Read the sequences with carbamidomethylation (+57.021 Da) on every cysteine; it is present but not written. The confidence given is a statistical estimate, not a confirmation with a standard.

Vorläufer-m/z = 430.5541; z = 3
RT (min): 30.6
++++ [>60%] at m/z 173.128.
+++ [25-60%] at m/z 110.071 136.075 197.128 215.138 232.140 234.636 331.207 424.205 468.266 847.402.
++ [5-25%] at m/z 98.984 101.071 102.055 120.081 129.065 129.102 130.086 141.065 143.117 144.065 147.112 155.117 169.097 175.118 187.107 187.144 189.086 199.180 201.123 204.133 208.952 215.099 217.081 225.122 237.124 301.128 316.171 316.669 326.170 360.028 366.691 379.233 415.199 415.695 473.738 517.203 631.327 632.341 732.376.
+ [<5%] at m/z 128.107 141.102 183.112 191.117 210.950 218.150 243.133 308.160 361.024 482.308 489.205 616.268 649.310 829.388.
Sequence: ELTVDTYHVGR (99%)
Precursor mass error: -0.5 ppm | Explained intensity: 69% | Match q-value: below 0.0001 | From protein: Protein heat shock protein (HSP70G, B7GCE9) | Location: 655-665 | Residues whose order the peaks leave open: E1-L2
Peak assignments:
mz,ion
173.128,int(TV-CO)
468.266,y4
215.138,a2
424.205,y7(2+)
847.402,y7
136.075,immonium Y
331.207,y3
234.636,y4(2+)
110.071,immonium H
232.140,y2
631.327,y5
175.118,y1
732.376,y6
201.123,int(TV)
366.691,y6(2+)
316.171,y5(2+)
102.055,a1
225.122,b2-H2O
473.738,y8(2+)
189.086,int(DT-CO)
415.199,y7-H2O(2+)
326.170,b3-H2O
217.081,int(DT)
517.203,int(DTYH)
301.128,int(YH)
415.695,y7-NH3(2+)
183.112,int(TV-H2O)
243.133,b2
829.388,y7-H2O

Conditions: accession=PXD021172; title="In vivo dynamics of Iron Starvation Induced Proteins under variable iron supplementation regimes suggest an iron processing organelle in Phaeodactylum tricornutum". The sample is from Phaeodactylum tricornutum. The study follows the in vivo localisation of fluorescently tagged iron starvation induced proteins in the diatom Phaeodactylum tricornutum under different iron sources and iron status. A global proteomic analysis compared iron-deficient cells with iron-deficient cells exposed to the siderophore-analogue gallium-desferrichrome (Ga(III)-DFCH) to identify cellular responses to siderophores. Conditions of this sample: material: cells. Digestion enzyme: trypsin. The data come from Q Exactive Plus.